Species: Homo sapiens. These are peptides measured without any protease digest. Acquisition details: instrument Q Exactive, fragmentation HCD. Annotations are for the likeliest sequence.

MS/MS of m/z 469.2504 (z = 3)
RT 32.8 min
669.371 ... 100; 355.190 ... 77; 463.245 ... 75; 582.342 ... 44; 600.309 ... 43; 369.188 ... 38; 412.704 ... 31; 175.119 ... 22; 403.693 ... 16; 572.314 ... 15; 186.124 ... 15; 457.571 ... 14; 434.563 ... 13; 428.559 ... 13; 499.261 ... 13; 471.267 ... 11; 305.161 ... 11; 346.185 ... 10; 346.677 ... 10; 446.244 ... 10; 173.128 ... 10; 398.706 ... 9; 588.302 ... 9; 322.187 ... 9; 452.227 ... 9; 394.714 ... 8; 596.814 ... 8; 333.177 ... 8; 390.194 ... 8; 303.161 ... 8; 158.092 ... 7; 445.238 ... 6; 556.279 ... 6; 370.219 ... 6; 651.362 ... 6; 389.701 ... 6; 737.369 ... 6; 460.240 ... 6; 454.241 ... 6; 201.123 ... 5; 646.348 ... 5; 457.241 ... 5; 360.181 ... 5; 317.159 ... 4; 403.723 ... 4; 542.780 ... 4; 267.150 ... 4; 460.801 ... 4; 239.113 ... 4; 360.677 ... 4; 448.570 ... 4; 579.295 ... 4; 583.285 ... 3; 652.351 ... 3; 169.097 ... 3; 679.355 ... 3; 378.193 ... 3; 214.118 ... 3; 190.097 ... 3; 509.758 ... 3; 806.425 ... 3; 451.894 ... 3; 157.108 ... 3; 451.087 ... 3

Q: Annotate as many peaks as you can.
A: 157.108 [y1-18]; 158.092 [y1-17]; 173.128 [SL-28 internal]; 175.119 [y1]; 186.124 [a2]; 201.123 [SL internal]; 214.118 [b2]; 239.113 [TH internal]; 305.161 [y2-17]; 322.187 [y2]; 360.181 [b6-18^2]; 360.677 [b6-17^2]; 369.188 [b6^2]; 370.219 [b3]; 394.714 [y6-18^2]; 412.704 [b7^2]; 445.238 [y7-18^2]; 452.227 [y3-17]; 454.241 [y7^2]; 460.240 [b8-18^2]; 463.245 [p-18^3]; 471.267 [a4]; 499.261 [b4]; 509.758 [y8-18^2]; 542.780 [b9^2]; 572.314 [a5]; 582.342 [y4]; 583.285 [b5-17]; 588.302 [y9-17^2]; 596.814 [y9^2]; 600.309 [b5]; 646.348 [y10^2]; 651.362 [y5-18]; 652.351 [y5-17]; 669.371 [y5]; 737.369 [b6]; 806.425 [y6]

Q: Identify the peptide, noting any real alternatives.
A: NVRETHSLFFR
Match confidence: almost certain, 99%

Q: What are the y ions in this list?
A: y1, y2, y4, y5, y6, y7, y9 and y10.

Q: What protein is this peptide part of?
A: Dolichyl-diphosphooligosaccharide--protein glycosyltransferase 48 kDa subunit (DDOST, P39656), residues 55 to 65.

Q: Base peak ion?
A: The m/z 669.371 peak is y5, meaning the last 5 residues (SLFFR), charge 1+.

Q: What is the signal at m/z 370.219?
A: What appears at m/z 370.219 is b3, namely the first 3 residues (NVR), charge 1+.